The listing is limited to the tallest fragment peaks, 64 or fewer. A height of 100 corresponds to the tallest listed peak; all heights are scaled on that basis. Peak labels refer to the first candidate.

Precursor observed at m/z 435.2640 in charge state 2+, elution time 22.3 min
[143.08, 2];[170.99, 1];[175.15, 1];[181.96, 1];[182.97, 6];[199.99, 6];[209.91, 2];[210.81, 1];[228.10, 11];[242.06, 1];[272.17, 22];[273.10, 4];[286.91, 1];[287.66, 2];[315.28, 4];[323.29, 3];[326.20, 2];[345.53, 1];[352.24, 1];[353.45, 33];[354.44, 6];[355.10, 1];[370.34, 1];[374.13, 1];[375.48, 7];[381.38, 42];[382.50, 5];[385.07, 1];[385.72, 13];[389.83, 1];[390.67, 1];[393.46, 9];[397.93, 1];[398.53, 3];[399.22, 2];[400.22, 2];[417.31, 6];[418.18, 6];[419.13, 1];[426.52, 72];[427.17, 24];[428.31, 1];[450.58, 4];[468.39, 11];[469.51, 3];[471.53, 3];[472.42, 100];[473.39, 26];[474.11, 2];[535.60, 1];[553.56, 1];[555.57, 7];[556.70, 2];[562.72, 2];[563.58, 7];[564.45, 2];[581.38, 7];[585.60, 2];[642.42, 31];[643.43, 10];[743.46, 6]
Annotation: 272.17: y2+, 472.42: y4+, 642.42: y6+, 228.10: b2+, 468.39: b5-NH3+, 581.38: b6-NH3+, 426.52: prec-H2O++, 427.17: prec-NH3++, 469.51: b5-NH3+ iso1, 473.39: y4+ iso1, 643.43: y6+ iso1
ID: QVGISLPR
Chance of being right: 0.99
Molecular formula: C38H68N12O11 | Mass error: +0.5 ppm | Matched intensity: 58% | Backbone bonds with an ion: 3 of 7 | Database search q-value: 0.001 | Protein match: NLP/P60 family protein (SLIV_15460, A0ABN4DRS0) | Protein positions: 200-207 | Protein's organism: Streptomyces lividans | Order not fixed by the main ion series: Q1-V2, G3-I4, S5-L6, P7-R8

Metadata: Origin (species): Streptomyces lividans TK24. Conditions of this sample: strain: TK24; material: culture supernatant (secretome); medium: minimal medium; time: late-log exponential phase; method: in-solution digestion. Digestion was done with trypsin. The technique used to fragment the peptides was CID. Low-resolution MS/MS; allow 0.5 m/z on fragment masses.